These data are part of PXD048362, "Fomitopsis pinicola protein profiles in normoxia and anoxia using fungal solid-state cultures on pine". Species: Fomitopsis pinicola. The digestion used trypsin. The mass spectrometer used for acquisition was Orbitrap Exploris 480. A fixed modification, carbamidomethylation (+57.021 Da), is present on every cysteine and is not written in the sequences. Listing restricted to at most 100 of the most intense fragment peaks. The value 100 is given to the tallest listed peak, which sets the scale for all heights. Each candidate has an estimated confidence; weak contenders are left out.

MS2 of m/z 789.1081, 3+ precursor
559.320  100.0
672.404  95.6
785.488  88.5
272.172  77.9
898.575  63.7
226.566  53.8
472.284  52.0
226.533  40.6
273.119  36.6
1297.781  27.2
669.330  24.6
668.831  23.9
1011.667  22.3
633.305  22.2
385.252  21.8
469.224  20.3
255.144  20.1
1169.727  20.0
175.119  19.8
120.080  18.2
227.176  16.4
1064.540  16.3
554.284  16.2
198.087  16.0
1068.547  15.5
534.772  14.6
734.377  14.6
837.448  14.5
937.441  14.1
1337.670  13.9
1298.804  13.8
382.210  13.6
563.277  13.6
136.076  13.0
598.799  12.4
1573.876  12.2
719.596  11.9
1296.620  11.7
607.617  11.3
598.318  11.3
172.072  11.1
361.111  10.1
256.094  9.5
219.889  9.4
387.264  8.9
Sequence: NGTPNGLETALGASALLLLSSLPR 99%
Theoretical neutral mass: 2364.3013 Da; Precursor mass error: +0.5 ppm; Explained intensity: 59%; Bond coverage: 12 of 23; Source protein: Uncharacterized protein (FOMPIDRAFT_1022608, S8FNY3); Observed mass: 2364.302 Da; Residues whose order the peaks leave open: N1-G2, P4-L11, G12-A13, S14-L16
Annotated peaks:
m/z 559.320: y5
m/z 672.404: y6
m/z 785.488: y7
m/z 272.172: y2
m/z 898.575: y8
m/z 472.284: y4
m/z 273.119: b3
m/z 1297.781: y13
m/z 385.252: y3
m/z 255.144: y2-NH3
m/z 1169.727: y11
m/z 175.119: y1
m/z 227.176: int(LL)
m/z 937.441: b10-H2O
m/z 382.210: int(PNGL)
m/z 172.072: b2
m/z 256.094: b3-NH3